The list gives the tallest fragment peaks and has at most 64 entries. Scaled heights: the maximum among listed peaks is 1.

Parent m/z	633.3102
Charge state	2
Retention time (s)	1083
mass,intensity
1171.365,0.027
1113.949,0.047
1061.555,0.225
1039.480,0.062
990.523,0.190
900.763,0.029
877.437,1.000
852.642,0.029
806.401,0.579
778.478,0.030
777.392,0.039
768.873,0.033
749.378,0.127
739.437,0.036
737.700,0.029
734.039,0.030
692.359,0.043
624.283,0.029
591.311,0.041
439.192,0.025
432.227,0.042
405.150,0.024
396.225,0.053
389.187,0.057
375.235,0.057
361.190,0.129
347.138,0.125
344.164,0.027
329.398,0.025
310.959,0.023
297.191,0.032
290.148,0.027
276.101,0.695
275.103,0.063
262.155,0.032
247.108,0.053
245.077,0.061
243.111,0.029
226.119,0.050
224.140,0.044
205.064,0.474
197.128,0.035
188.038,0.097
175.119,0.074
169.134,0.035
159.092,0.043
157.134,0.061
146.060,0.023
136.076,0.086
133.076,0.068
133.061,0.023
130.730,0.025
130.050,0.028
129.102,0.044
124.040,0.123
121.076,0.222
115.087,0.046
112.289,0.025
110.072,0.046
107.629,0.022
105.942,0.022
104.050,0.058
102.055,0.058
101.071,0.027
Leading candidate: GM(ox)AIAGGTSEVTR
Assignment confidence: 99%
Explained intensity: 63%; Bonds covered: 9 of 12; From protein: Probable acyl-CoA dehydrogenase FadE22 (fadE22, I6X654); Measured neutral mass: 1264.606 Da
Fragment ions: imm. E 102.06; y1 175.12; b2 205.06; b3 276.10; a4 361.19; y3 375.24; b4 389.19; b5-CH4SO 396.23; y5 591.31; y6 692.36; y7 749.38; y8 806.40; y9 877.44; y10 990.52; y11 1061.56

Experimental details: The study covers Homo sapiens and Mycobacterium tuberculosis H37Rv. The proteins underwent trypsin digestion. Acquisition instrument: Q Exactive HF-X.